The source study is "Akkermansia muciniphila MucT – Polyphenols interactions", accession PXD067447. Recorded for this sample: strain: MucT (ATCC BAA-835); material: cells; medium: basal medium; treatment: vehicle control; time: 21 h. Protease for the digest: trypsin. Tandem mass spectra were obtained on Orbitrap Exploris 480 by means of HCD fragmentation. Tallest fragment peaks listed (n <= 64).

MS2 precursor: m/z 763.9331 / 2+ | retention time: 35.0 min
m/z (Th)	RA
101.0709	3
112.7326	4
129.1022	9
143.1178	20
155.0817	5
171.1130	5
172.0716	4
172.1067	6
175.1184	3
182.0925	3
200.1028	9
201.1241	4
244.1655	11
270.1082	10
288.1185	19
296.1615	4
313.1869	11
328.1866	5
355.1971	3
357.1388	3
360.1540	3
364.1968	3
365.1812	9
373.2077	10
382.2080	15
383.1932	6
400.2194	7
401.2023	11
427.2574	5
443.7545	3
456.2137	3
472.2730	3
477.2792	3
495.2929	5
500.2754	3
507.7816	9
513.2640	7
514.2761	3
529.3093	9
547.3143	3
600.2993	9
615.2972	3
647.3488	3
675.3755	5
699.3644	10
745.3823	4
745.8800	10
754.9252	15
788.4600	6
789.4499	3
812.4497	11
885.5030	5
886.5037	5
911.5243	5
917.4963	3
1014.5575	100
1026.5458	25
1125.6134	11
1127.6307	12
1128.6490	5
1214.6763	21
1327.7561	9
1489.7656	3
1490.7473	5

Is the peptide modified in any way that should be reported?
No.

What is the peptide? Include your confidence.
{"QALSLPEIQTAISR": "99%"}

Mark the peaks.
175.12: y1; 547.31: y5; 675.38: y6; 788.46: y7; 917.50: y8; 1014.56: y9; 507.78: y9 2+; 1127.63: y10; 1214.68: y11; 1327.76: y12; 200.10: b2; 313.19: b3; 400.22: b4; 529.31: y5-H2O; 182.09: b2-H2O; 296.16: b3-NH3; 382.21: b4-H2O; 383.19: b4-NH3; 495.29: b5-H2O; 101.07: a1; 172.11: a2; 754.93: prec-H2O 2+; 201.12: internal LS; 373.21: internal TAIS
Probable co-eluting peptide: ATDLVDVIVSGPDPK, 2+, precursor 763.41. Ions: 244.17: y2; 288.12: b3; 401.20: b4; 513.26: y5; 600.30: y6; 615.30: b6; 699.36: y7; 812.45: y8; 911.52: y9; 1026.55: y10; 1125.61: y11